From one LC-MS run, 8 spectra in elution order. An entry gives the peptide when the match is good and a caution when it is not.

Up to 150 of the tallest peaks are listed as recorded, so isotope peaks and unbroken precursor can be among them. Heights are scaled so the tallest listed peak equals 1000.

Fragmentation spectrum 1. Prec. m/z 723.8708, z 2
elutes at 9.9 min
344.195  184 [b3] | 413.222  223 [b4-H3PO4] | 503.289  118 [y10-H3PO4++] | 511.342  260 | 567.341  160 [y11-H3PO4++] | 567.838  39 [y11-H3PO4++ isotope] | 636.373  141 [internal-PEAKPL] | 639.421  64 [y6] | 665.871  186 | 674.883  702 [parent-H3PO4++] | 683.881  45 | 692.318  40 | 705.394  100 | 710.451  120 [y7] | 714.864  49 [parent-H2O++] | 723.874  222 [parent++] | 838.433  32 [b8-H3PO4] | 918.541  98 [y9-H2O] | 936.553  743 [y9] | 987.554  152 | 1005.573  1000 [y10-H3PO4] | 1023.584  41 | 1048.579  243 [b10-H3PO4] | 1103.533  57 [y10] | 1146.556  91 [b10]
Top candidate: TNKS(ph)PEAKPLPGK (confidence 0.99)
Species: Homo sapiens
Measured neutral mass: 1445.727 Da

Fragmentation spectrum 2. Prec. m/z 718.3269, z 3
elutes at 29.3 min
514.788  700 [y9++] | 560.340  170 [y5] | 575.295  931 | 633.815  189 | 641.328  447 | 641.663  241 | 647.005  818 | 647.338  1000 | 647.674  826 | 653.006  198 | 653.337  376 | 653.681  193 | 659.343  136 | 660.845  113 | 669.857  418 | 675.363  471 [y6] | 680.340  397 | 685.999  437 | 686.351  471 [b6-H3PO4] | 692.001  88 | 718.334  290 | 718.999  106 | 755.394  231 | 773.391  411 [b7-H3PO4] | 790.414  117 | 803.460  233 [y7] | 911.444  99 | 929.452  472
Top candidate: RYPSS(ph)ISSS(ph)PQKDLTQAK (confidence 0.30) or RYPS(ph)SISSS(ph)PQKDLTQAK (confidence 0.25) or RYPSSIS(ph)SS(ph)PQKDLTQAK (confidence 0.10) or RYPSS(ph)ISS(ph)SPQKDLTQAK (confidence 0.05) or other (confidence 0.30)
Measured neutral mass: 2151.959 Da

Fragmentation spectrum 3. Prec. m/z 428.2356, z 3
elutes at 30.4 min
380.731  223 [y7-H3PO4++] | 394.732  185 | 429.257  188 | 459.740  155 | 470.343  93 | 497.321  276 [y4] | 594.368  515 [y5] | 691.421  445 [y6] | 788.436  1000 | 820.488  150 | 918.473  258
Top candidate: TLIPS(ph)PPPRPK (confidence 0.85) or other (confidence 0.15)
Species: Homo sapiens
Measured neutral mass: 1281.685 Da

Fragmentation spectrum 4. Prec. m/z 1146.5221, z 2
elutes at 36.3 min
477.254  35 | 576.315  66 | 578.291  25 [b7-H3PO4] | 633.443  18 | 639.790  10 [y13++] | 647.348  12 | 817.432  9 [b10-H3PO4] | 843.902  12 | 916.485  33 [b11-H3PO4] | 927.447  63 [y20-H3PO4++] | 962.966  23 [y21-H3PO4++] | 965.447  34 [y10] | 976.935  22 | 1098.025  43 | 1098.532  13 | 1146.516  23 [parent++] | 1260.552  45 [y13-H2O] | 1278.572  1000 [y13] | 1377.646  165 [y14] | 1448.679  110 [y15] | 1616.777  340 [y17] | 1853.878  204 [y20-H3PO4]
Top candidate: TPAAPAS(ph)PAAVPSEGSGGSTTGWR (confidence 0.90)
Species: Homo sapiens
Measured neutral mass: 2291.030 Da

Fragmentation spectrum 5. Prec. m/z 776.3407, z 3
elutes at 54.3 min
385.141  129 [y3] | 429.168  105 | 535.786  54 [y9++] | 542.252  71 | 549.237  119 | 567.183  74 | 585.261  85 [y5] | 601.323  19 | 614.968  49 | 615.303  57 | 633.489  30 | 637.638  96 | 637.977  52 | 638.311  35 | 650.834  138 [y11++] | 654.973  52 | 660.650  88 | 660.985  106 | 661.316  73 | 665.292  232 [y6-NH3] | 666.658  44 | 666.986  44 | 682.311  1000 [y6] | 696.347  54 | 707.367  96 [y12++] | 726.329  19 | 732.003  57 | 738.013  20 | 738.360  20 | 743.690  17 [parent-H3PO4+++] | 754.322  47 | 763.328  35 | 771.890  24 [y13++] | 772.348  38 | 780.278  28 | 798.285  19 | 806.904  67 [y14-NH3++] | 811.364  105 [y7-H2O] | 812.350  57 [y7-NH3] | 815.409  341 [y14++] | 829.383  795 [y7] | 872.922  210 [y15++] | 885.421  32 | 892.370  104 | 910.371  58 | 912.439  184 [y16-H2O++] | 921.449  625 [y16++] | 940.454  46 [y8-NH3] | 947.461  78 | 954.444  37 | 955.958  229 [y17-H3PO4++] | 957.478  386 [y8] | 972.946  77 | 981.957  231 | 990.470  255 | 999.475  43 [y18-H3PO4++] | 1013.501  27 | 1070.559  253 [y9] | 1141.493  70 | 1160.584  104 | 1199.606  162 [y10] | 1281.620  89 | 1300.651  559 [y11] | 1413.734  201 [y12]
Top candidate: SGSSS(ph)PDSEITELKFPSINHD (confidence 0.95)
Species: Homo sapiens
Measured neutral mass: 2326.000 Da

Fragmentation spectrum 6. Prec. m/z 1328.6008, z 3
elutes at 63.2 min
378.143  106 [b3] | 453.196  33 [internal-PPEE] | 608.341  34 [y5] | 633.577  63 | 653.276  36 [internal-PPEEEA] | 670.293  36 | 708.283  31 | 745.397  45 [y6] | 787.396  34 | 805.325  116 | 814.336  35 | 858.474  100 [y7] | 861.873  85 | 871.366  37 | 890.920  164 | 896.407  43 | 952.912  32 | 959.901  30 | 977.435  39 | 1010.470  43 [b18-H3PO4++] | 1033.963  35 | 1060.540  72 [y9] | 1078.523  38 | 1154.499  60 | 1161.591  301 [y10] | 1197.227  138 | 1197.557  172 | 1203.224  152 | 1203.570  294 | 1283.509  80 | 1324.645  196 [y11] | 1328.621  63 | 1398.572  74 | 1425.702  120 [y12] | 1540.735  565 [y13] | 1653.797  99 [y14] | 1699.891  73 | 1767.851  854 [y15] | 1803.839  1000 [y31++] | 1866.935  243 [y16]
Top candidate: S(ph)PLPPEEEAKDEEEDQTLVNLDTYTSDLHFQVSK (confidence 0.90)
Species: Homo sapiens
Measured neutral mass: 3982.781 Da

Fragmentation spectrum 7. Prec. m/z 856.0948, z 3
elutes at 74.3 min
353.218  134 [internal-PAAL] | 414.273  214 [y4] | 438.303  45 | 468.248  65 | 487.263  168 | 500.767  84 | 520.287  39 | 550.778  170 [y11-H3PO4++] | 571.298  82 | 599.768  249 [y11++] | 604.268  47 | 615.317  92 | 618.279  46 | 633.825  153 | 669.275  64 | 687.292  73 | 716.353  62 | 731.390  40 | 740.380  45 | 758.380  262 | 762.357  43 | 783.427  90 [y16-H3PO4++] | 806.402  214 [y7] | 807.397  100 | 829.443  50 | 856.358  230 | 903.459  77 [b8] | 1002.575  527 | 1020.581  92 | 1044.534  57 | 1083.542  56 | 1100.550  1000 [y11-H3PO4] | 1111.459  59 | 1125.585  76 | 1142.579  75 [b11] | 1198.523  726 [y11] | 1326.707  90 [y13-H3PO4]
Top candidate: LQANLTFDPAALLPGAS(ph)PKS(ph)PGLK (confidence 0.60) or other (confidence 0.40)
Measured neutral mass: 2565.263 Da

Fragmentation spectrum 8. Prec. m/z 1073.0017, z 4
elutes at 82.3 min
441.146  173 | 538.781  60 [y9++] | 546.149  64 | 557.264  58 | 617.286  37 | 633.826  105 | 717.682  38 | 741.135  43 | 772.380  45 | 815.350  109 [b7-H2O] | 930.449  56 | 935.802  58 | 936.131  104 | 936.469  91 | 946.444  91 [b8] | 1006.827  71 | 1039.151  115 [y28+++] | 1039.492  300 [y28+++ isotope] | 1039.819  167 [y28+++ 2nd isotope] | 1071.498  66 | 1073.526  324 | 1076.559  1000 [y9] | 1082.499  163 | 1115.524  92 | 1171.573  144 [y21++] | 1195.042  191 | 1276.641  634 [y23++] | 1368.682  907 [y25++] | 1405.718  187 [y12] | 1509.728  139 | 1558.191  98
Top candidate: ELENAEFIPMPDS(ph)PSPLSAAFSESEKDTLPYEELQGLK (confidence 0.55) or ELENAEFIPMPDSPS(ph)PLSAAFSESEKDTLPYEELQGLK (confidence 0.05) or other (confidence 0.40)
Measured neutral mass: 4287.978 Da

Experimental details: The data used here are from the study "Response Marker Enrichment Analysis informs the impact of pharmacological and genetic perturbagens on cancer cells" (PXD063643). The sample was obtained from Homo sapiens. This study builds and validates an enrichment method, Response Marker Enrichment Analysis, for inferring the effects of drugs on cancer cells from proteomics data. In this phosphoproteomics set, three acute myeloid leukaemia cell lines (P31/FUJ, MV4-11, HL-60) were treated with cytarabine for 2, 6 or 24 hours or left as controls, in triplicate, to build compound activity marker signatures. The sample: strain: MV4-11; material: acute myeloid leukaemia cell line cells; health: acute myeloid leukaemia; extract: phosphopeptide enrichment (TiO2). The proteins underwent trypsin digestion. Analysis was carried out on Q Exactive.